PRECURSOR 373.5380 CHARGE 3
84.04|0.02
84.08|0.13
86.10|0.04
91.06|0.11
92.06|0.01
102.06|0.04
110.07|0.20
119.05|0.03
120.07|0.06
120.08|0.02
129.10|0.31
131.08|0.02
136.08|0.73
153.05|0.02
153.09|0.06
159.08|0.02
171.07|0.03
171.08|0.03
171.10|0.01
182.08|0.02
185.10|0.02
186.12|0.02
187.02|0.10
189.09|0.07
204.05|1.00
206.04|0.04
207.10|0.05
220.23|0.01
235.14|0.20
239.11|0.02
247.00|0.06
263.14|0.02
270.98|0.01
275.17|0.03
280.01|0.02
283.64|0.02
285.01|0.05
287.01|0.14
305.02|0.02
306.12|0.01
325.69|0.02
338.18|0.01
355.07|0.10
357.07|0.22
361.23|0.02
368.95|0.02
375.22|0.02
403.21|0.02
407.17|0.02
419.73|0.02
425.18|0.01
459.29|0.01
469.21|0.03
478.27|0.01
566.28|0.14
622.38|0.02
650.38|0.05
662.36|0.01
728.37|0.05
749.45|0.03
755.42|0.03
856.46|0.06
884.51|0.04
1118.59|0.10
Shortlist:
1. YVKDRIHST, near certain
Modifications: none
Calculated mass: 1117.5880 Da
Precursor error: +3.7 ppm
Source protein: Growth hormone-inducible transmembrane protein (GHITM, Q9H3K2)
Order taken from the database: D4-R5, I6-H7
Peaks accounted for:
  84.08 imm K-NH3
  86.10 imm L/I
  102.06 y1-H2O+
  110.07 imm H
  120.07 y1+
  136.08 imm Y
  189.09 y2-H2O+
  207.10 y2+
  235.14 a2+
  263.14 b2+
  338.18 int(IHS)
  419.73 y7-H2O++
  478.27 y8++
  662.36 b5+
  728.37 y6+
  856.46 y7+

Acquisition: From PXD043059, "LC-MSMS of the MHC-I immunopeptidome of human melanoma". The sample comes from Homo sapiens. Recorded for this sample: extract: MHC class I immunoprecipitated peptides. Protease: none. The measurements were made on orbitrap.